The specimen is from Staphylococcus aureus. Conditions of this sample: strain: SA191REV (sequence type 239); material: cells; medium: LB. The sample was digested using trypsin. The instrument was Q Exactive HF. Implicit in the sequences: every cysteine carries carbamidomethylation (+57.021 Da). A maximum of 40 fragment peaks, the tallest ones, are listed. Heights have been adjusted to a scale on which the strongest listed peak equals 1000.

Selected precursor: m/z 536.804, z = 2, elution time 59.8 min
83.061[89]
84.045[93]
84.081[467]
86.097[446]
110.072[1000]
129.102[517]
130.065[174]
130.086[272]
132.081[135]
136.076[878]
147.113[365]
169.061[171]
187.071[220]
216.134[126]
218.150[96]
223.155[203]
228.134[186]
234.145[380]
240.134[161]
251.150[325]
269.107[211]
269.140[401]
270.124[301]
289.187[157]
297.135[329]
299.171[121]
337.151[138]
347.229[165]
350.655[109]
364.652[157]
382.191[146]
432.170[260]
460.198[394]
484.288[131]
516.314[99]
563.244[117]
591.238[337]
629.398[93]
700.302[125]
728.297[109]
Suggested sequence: EGVSAINIAAK (confidence 99%)
Modifications: none | Monoisotopic mass: 1071.5924 Da | Cleavages seen: 6 of 10 | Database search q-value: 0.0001 | Order taken from the database: E1-G2, V3-A5, N7-I8
Identified fragments: immonium E-H2O = 84.05, immonium K-NH3 = 84.08, immonium L/I = 86.10, y1-H2O = 129.10, y1-NH3 = 130.09, y1 = 147.11, b2-H2O = 169.06, b2 = 187.07, y2 = 218.15, y3 = 289.19, y5 = 516.31, y6 = 629.40